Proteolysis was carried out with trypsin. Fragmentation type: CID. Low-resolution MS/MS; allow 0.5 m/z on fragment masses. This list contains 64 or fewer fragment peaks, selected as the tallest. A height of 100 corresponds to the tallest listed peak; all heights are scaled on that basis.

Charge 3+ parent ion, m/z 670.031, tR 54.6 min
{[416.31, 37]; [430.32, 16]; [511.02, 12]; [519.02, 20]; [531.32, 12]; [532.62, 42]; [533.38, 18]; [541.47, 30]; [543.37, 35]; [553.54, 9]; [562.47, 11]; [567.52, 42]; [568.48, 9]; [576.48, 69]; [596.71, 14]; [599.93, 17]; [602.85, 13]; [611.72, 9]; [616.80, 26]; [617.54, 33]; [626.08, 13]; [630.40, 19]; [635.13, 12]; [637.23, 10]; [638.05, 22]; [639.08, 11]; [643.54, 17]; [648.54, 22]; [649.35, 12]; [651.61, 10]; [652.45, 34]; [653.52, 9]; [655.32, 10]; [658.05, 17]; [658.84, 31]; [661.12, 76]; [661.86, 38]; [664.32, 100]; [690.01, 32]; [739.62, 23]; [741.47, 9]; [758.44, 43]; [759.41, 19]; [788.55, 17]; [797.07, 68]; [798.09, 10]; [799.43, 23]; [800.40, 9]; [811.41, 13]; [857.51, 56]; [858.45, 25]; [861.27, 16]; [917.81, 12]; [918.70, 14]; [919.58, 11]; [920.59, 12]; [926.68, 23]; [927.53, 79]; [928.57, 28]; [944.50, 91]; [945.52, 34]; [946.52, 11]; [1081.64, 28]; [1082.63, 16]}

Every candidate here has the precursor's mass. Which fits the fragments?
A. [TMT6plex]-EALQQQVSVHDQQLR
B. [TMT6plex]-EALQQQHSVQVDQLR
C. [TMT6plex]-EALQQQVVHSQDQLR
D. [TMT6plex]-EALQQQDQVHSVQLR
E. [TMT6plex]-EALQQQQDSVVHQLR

Final answer: B, [TMT6plex]-EALQQQHSVQVDQLR. Matched b and y ions by option: 10 for A, 20 for B, 12 for C, 12 for D and 12 for E.

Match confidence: firm, 99%
What each peak is: 416.31: y3 | 430.32: b2 | 531.32: y4 | 541.47: y9^2+ | 543.37: b3 | 567.52: b8-H2O^2+ | 576.48: b8^2+ | 626.08: b9^2+ | 630.40: y5 | 664.32: parent-H2O^3+ | 690.01: b10^2+ | 739.62: b11^2+ | 758.44: y6 | 759.41: y6 iso1 | 797.07: b12^2+ | 799.43: b5 | 800.40: b5 iso1 | 857.51: y7 | 858.45: y7 iso1 | 917.81: b14^2+ | 927.53: b6 | 928.57: b6 iso1 | 944.50: y8 | 945.52: y8 iso1 | 1081.64: y9 | 1082.63: y9 iso1